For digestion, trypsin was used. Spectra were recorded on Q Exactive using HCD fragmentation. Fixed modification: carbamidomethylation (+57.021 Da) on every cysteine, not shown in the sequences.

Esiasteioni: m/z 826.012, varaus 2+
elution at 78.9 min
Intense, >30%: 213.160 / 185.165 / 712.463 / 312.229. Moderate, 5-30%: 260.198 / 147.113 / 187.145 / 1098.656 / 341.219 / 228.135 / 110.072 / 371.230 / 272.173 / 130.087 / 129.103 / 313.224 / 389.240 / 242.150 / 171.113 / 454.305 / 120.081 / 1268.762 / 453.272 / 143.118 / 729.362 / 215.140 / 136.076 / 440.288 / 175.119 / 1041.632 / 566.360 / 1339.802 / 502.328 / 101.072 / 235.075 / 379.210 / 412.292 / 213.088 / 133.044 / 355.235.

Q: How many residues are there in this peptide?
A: 15 residues in total.

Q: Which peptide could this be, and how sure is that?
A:
1. LVVAGLGSK[GG]PLIEIK | almost certain

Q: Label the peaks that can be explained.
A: y1 = 147.113 | y2 = 260.198 | y3 = 389.240 | y4 = 502.328 | y6 = 712.463 | y8 = 1041.632 | y9 = 1098.656 | y11 = 1268.762 | y12 = 1339.802 | b2 = 213.160 | b3 = 312.229 | b5 = 440.288 | y1-H2O = 129.103 | y1-NH3 = 130.087 | y3-H2O = 371.230 | a2 = 185.165 | a5 = 412.292 | internal VA-CO = 143.118 | internal VA = 171.113 | internal VAG = 228.135 | internal AGL = 242.150 | internal VAGL = 341.219 | internal PLIE = 453.272 | internal PLIEI = 566.360

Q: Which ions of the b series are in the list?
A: b2, b3 and b5.

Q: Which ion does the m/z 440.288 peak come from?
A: The ion observed at m/z 440.288 is b5. It represents the first 5 residues (LVVAG), charge 1+.

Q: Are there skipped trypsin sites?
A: No, none.

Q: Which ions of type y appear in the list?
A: y1, y2, y3, y4, y6, y8, y9, y11 and y12.